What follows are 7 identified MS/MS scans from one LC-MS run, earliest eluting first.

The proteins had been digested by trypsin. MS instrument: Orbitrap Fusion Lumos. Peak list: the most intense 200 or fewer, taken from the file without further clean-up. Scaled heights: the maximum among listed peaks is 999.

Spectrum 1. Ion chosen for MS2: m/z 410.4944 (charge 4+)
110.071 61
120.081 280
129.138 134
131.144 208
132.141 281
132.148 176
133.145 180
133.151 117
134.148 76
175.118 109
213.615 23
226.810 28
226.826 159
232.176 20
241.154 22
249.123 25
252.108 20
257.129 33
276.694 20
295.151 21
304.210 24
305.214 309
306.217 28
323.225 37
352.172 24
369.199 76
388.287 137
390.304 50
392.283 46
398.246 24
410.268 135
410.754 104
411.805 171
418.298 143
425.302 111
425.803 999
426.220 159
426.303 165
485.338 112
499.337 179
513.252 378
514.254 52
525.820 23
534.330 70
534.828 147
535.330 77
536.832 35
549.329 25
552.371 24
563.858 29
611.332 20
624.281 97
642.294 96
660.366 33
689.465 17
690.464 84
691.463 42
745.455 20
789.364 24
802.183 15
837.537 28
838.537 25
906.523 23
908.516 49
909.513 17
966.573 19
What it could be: {"(tmtpro)-LK(tmtpro)FESGGHR": "99%"}
Fragment matches: 110.071 = imm H, 120.081 = imm F, 129.138 = reporter ion, 131.144 = reporter ion, 132.141 = reporter ion, 132.148 = reporter ion, 133.145 = reporter ion, 133.151 = reporter ion, 134.148 = reporter ion, 175.118 = y(1), 213.615 = y(4)²⁺, 252.108 = internal GGH, 257.129 = y(5)²⁺, 295.151 = y(2)-NH3, 305.214 = cleaved tag, 306.217 = cleaved tag 13C, 352.172 = y(3)-NH3, 369.199 = y(3), 390.304 = a(1), 418.298 = b(1), 425.803 = b(2)²⁺, 426.220 = y(4), 426.303 = b(2)²⁺ 13C, 499.337 = b(3)²⁺, 513.252 = y(5), 514.254 = y(5) 13C, 563.858 = b(4)²⁺, 611.332 = y(8)²⁺, 624.281 = y(6)-H2O, 642.294 = y(6), 789.364 = y(7)

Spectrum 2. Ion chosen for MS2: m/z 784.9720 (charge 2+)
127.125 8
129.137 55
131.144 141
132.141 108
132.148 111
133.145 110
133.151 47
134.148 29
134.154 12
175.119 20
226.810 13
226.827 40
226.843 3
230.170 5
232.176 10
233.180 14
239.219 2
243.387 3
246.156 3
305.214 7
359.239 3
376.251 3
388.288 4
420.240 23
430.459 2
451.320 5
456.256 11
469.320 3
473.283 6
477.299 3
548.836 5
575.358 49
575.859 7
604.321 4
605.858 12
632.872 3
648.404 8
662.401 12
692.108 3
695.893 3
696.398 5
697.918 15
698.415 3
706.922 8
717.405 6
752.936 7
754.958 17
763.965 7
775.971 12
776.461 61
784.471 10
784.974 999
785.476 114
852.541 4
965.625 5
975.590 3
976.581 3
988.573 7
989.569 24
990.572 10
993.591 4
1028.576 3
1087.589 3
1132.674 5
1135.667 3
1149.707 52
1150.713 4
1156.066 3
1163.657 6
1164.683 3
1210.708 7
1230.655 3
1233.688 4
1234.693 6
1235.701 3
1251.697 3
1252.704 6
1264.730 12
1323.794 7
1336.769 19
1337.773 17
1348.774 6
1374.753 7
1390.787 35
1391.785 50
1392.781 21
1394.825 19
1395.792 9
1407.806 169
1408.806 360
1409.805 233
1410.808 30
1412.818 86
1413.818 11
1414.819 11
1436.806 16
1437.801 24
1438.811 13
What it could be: {"(tmtpro)-DK(tmtpro)LMNLAR": "99%"}
Fragment matches: 127.125 = reporter ion, 129.137 = reporter ion, 131.144 = reporter ion, 132.141 = reporter ion, 132.148 = reporter ion, 133.145 = reporter ion, 133.151 = reporter ion, 134.148 = reporter ion, 134.154 = reporter ion, 175.119 = y(1), 246.156 = y(2), 305.214 = cleaved tag, 359.239 = y(3), 420.240 = b(1), 456.256 = y(4)-NH3, 473.283 = y(4), 548.836 = b(4)²⁺, 575.358 = y(7)²⁺, 575.859 = y(7)²⁺ 13C, 604.321 = y(5), 605.858 = b(5)²⁺, 662.401 = b(6)²⁺, 697.918 = b(7)²⁺, 698.415 = b(7)²⁺ 13C, 717.405 = y(6), 775.971 = prec-H2O²⁺, 776.461 = prec-NH3²⁺, 784.974 = prec²⁺, 785.476 = prec²⁺ 13C, 852.541 = b(2), 965.625 = b(3), 1132.674 = y(7)-NH3, 1149.707 = y(7), 1150.713 = y(7) 13C, 1210.708 = b(5), 1323.794 = b(6), 1394.825 = b(7)

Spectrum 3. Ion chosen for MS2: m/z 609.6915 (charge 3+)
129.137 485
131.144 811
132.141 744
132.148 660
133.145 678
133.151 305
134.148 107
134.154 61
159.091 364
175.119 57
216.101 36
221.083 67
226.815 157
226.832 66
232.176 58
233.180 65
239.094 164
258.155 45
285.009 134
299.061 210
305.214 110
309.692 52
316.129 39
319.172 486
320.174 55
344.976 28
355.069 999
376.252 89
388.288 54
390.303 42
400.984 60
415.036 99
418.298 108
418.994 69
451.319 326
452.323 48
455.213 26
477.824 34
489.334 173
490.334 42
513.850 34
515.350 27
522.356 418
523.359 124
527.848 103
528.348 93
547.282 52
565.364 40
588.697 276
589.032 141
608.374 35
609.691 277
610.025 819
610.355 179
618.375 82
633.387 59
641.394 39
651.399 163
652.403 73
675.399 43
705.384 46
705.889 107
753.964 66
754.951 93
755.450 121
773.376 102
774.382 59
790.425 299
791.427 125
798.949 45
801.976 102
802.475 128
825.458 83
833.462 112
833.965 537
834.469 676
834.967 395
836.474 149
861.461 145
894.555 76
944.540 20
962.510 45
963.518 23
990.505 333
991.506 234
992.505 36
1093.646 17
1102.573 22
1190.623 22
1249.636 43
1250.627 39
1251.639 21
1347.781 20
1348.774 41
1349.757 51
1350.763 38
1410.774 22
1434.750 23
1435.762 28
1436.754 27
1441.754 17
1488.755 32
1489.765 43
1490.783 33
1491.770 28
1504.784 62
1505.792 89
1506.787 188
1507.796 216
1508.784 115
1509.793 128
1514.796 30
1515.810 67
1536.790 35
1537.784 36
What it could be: {"(tmtpro)-LFGK(tmtpro)PEIDGSR": "90%"}
Fragment matches: 129.137 = reporter ion, 131.144 = reporter ion, 132.141 = reporter ion, 132.148 = reporter ion, 133.145 = reporter ion, 133.151 = reporter ion, 134.148 = reporter ion, 134.154 = reporter ion, 175.119 = y(1), 305.214 = cleaved tag, 319.172 = y(3), 320.174 = y(3) 13C, 390.303 = a(1), 418.298 = b(1), 527.848 = b(4)²⁺, 528.348 = b(4)²⁺ 13C, 547.282 = y(5), 565.364 = b(2), 609.691 = prec³⁺, 705.384 = y(10)²⁺, 754.951 = b(8)²⁺, 755.450 = b(8)²⁺ 13C, 773.376 = y(7), 774.382 = y(7) 13C
Probable second peptide in the scan: (tmtpro)-ALEGDAEWEAK(tmtpro), charge 3, m/z 609.66; its peaks: 451.319 = y(1), 489.334 = b(2), 522.356 = y(2), 618.375 = b(3), 651.399 = y(3), 675.399 = b(4), 790.425 = b(5), 861.461 = b(6), 990.505 = b(7)

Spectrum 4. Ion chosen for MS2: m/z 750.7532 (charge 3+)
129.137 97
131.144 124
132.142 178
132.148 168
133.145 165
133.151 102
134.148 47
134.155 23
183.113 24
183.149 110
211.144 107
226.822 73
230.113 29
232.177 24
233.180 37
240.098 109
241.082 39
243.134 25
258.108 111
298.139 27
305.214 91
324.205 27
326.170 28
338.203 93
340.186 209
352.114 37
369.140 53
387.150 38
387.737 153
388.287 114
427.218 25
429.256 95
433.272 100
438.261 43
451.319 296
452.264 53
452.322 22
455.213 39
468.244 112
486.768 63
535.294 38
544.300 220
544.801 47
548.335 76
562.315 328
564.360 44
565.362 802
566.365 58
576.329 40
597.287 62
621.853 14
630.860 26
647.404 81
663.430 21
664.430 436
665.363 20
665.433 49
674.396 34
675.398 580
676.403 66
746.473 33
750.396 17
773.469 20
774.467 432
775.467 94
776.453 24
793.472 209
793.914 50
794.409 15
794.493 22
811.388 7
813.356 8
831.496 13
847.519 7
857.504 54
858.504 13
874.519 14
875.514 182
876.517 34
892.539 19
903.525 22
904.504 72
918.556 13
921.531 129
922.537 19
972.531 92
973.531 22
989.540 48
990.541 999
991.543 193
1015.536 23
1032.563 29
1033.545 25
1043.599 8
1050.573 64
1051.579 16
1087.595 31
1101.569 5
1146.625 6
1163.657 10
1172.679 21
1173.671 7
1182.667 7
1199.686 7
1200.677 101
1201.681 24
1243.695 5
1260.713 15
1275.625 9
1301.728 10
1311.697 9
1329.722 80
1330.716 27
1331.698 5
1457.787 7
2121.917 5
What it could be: {"(tmtpro)-QEIVTDPLEQEVNK(tmtpro)": "99%"}
Fragment matches: 129.137 = reporter ion, 131.144 = reporter ion, 132.142 = reporter ion, 132.148 = reporter ion, 133.145 = reporter ion, 133.151 = reporter ion, 134.148 = reporter ion, 134.155 = reporter ion, 183.149 = internal PL-CO, 211.144 = internal PL, 230.113 = internal EQ-CO, 240.098 = internal EQ-H2O, 243.134 = internal EI, 258.108 = internal EQ, 305.214 = cleaved tag, 324.205 = y(3)-NH3²⁺, 326.170 = internal DPL, 340.186 = internal PLE, 369.140 = internal EQE-H2O, 387.150 = internal EQE, 427.218 = internal TDPL, 433.272 = b(1), 451.319 = y(1), 452.264 = y(5)-H2O²⁺, 452.322 = y(1) 13C, 455.213 = internal DPLE, 468.244 = internal PLEQ, 544.300 = b(2)-H2O, 548.335 = y(2)-NH3, 562.315 = b(2), 565.362 = y(2), 566.365 = y(2) 13C, 597.287 = internal PLEQE, 621.853 = y(8)-H2O²⁺, 630.860 = y(8)²⁺, 647.404 = a(3), 664.430 = y(3), 665.433 = y(3) 13C, 675.398 = b(3), 676.403 = b(3) 13C, 746.473 = a(4), 774.467 = b(4), 775.467 = y(4)-H2O, 776.453 = y(4)-NH3, 793.472 = y(4), 847.519 = a(5), 857.504 = b(5)-H2O, 858.504 = b(5)-H2O 13C, 875.514 = b(5), 876.517 = b(5) 13C, 903.525 = y(5)-H2O, 904.504 = y(5)-NH3, 921.531 = y(5), 922.537 = y(5) 13C, 972.531 = b(6)-H2O, 973.531 = b(6)-H2O 13C, 990.541 = b(6), 991.543 = b(6) 13C, 1032.563 = y(6)-H2O, 1033.545 = y(6)-NH3, 1050.573 = y(6), 1051.579 = y(6) 13C, 1087.595 = b(7), 1146.625 = y(7)-NH3, 1163.657 = y(7), 1172.679 = a(8), 1182.667 = b(8)-H2O, 1200.677 = b(8), 1201.681 = b(8) 13C, 1260.713 = y(8), 1301.728 = a(9), 1311.697 = b(9)-H2O, 1329.722 = b(9), 1330.716 = b(9) 13C, 1457.787 = b(10)

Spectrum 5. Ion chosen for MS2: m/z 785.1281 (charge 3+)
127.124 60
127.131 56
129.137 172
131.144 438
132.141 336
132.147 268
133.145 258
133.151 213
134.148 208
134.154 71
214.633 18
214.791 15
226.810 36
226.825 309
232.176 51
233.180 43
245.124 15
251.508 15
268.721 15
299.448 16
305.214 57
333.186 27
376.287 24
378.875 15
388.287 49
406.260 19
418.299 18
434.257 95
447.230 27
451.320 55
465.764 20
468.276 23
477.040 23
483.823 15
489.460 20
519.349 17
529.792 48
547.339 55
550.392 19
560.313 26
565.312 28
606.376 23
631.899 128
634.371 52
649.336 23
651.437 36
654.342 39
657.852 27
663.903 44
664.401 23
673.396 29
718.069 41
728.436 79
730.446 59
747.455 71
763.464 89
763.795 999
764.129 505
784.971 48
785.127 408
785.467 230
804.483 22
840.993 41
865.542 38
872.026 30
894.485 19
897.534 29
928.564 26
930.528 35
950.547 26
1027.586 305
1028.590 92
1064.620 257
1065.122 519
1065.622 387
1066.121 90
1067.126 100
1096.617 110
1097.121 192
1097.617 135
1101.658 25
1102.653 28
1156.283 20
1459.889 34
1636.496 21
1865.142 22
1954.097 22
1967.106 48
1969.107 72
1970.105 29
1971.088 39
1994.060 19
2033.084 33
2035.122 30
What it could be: {"(tmtpro)-EISLM(ox)K(tmtpro)PGSLLINASR": "99%"}
Fragment matches: 127.124 = reporter ion, 127.131 = reporter ion, 129.137 = reporter ion, 131.144 = reporter ion, 132.141 = reporter ion, 132.147 = reporter ion, 133.145 = reporter ion, 133.151 = reporter ion, 134.148 = reporter ion, 134.154 = reporter ion, 245.124 = y(2)-NH3, 305.214 = cleaved tag, 333.186 = y(3), 406.260 = a(1), 434.257 = b(1), 447.230 = y(4), 468.276 = internal PGSLL, 519.349 = a(2), 547.339 = b(2), 560.313 = y(5), 606.376 = a(3), 634.371 = b(3), 663.903 = b(6)²⁺, 664.401 = b(6)²⁺ 13C, 673.396 = y(6), 730.446 = y(11)²⁺, 747.455 = b(4), 763.795 = prec-CH4SO³⁺, 764.129 = prec-CH4SO³⁺ 13C, 785.127 = prec³⁺, 785.467 = prec³⁺ 13C, 840.993 = b(10)²⁺, 894.485 = b(5), 897.534 = b(11)²⁺, 930.528 = y(9), 1027.586 = y(10), 1028.590 = y(10) 13C, 1459.889 = y(11)

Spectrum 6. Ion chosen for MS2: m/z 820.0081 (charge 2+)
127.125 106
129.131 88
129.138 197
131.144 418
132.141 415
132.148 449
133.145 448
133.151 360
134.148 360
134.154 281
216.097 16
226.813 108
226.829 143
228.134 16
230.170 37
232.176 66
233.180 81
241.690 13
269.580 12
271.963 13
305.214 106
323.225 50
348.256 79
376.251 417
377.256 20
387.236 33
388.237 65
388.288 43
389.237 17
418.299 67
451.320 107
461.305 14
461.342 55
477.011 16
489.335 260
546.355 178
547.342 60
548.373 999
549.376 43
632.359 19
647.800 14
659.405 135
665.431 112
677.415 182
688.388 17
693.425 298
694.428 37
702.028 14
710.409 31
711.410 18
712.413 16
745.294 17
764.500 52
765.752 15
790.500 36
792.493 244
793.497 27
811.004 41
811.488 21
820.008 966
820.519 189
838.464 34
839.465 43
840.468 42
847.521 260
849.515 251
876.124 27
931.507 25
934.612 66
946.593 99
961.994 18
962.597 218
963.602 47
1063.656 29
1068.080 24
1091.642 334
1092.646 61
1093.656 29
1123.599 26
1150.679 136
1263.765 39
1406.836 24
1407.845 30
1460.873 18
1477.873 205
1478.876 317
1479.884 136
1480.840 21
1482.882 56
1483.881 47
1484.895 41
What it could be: {"(tmtpro)-AIGFVGIEPK(tmtpro)": "99%"}
Fragment matches: 127.125 = reporter ion, 129.131 = reporter ion, 129.138 = reporter ion, 131.144 = reporter ion, 132.141 = reporter ion, 132.148 = reporter ion, 133.145 = reporter ion, 133.151 = reporter ion, 134.148 = reporter ion, 134.154 = reporter ion, 305.214 = cleaved tag, 348.256 = a(1), 376.251 = b(1), 377.256 = b(1) 13C, 451.320 = y(1), 461.342 = a(2), 489.335 = b(2), 546.355 = b(3), 548.373 = y(2), 549.376 = y(2) 13C, 659.405 = y(3)-H2O, 665.431 = a(4), 677.415 = y(3), 693.425 = b(4), 694.428 = b(4) 13C, 764.500 = a(5), 790.500 = y(4), 792.493 = b(5), 793.497 = b(5) 13C, 811.004 = prec-H2O²⁺, 811.488 = prec-NH3²⁺, 820.008 = prec²⁺, 847.521 = y(5), 849.515 = b(6), 946.593 = y(6), 962.597 = b(7), 963.602 = b(7) 13C, 1091.642 = b(8), 1092.646 = b(8) 13C, 1093.656 = b(8) 13C2, 1150.679 = y(8), 1263.765 = y(9)

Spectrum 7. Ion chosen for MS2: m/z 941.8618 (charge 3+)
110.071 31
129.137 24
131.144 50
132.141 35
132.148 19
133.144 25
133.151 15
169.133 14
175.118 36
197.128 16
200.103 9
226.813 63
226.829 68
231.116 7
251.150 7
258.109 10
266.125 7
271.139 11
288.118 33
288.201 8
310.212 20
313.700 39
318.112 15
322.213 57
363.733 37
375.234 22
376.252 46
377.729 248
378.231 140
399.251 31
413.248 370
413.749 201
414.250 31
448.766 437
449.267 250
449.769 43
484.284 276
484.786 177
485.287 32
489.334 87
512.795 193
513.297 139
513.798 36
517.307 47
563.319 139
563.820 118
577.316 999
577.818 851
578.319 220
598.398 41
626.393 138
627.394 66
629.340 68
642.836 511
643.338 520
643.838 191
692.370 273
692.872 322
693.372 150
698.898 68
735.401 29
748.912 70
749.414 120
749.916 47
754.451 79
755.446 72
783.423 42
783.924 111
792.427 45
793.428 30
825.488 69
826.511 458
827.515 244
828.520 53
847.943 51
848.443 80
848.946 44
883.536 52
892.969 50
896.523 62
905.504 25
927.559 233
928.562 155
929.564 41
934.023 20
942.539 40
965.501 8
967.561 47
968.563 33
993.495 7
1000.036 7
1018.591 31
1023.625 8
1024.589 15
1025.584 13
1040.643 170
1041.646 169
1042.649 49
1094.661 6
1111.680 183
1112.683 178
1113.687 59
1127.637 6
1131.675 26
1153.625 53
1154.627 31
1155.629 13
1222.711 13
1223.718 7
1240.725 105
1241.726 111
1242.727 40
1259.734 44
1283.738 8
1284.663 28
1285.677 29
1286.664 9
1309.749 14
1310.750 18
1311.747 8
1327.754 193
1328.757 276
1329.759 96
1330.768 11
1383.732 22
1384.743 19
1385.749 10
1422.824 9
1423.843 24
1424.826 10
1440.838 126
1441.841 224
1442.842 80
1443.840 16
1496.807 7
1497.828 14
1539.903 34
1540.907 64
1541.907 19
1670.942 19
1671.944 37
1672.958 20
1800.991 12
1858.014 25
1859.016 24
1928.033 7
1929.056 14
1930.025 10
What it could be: {"(tmtpro)-ALHQAAAGEMVLSEALTPVLAASLR": "99%"}
Fragment matches: 110.071 = imm H, 129.137 = reporter ion, 131.144 = reporter ion, 132.141 = reporter ion, 132.148 = reporter ion, 133.144 = reporter ion, 133.151 = reporter ion, 169.133 = internal PV-CO, 175.118 = y(1), 197.128 = internal PV, 200.103 = internal QA, 231.116 = internal MV, 251.150 = internal LH, 258.109 = internal AGE, 266.125 = internal HQ, 271.139 = internal QAA, 288.118 = internal SEA, 288.201 = y(2), 310.212 = internal PVL, 313.700 = b(3)²⁺, 318.112 = internal GEM, 375.234 = y(3), 376.252 = b(1), 377.729 = b(4)²⁺, 378.231 = b(4)²⁺ 13C, 413.248 = b(5)²⁺, 413.749 = b(5)²⁺ 13C, 414.250 = b(5)²⁺ 13C2, 448.766 = b(6)²⁺, 449.267 = b(6)²⁺ 13C, 449.769 = b(6)²⁺ 13C2, 484.284 = b(7)²⁺, 484.786 = b(7)²⁺ 13C, 485.287 = b(7)²⁺ 13C2, 489.334 = b(2), 512.795 = b(8)²⁺, 513.297 = b(8)²⁺ 13C, 513.798 = b(8)²⁺ 13C2, 517.307 = y(5), 577.316 = b(9)²⁺, 577.818 = b(9)²⁺ 13C, 578.319 = b(9)²⁺ 13C2, 598.398 = a(3), 626.393 = b(3), 627.394 = b(3) 13C, 642.836 = b(10)²⁺, 643.338 = b(10)²⁺ 13C, 643.838 = b(10)²⁺ 13C2, 692.370 = b(11)²⁺, 692.872 = b(11)²⁺ 13C, 693.372 = b(11)²⁺ 13C2, 748.912 = b(12)²⁺, 749.414 = b(12)²⁺ 13C, 749.916 = b(12)²⁺ 13C2, 754.451 = b(4), 783.423 = b(13)-H2O²⁺, 792.427 = b(13)²⁺, 825.488 = b(5), 826.511 = y(8), 827.515 = y(8) 13C, 828.520 = y(8) 13C2, 847.943 = b(14)-H2O²⁺, 848.443 = b(14)-NH3²⁺, 848.946 = b(14)-NH3²⁺ 13C, 896.523 = b(6), 927.559 = y(9), 928.562 = y(9) 13C, 929.564 = y(9) 13C2, 967.561 = b(7), 968.563 = b(7) 13C, 1000.036 = y(20)²⁺, 1023.625 = y(10)-NH3, 1024.589 = b(8), 1025.584 = b(8) 13C, 1040.643 = y(10), 1041.646 = y(10) 13C, 1042.649 = y(10) 13C2, 1094.661 = y(11)-NH3, 1111.680 = y(11), 1112.683 = y(11) 13C, 1113.687 = y(11) 13C2, 1153.625 = b(9), 1154.627 = b(9) 13C, 1155.629 = b(9) 13C2, 1222.711 = y(12)-H2O, 1223.718 = y(12)-H2O 13C, 1240.725 = y(12), 1241.726 = y(12) 13C, 1242.727 = y(12) 13C2, 1284.663 = b(10), 1285.677 = b(10) 13C, 1309.749 = y(13)-H2O, 1310.750 = y(13)-H2O 13C, 1311.747 = y(13)-H2O 13C2, 1327.754 = y(13), 1328.757 = y(13) 13C, 1329.759 = y(13) 13C2, 1330.768 = y(13) 13C3, 1383.732 = b(11), 1384.743 = b(11) 13C, 1385.749 = b(11) 13C2, 1422.824 = y(14)-H2O, 1440.838 = y(14), 1496.807 = b(12), 1539.903 = y(15), 1670.942 = y(16), 1671.944 = y(16) 13C, 1672.958 = y(16) 13C2, 1928.033 = y(19)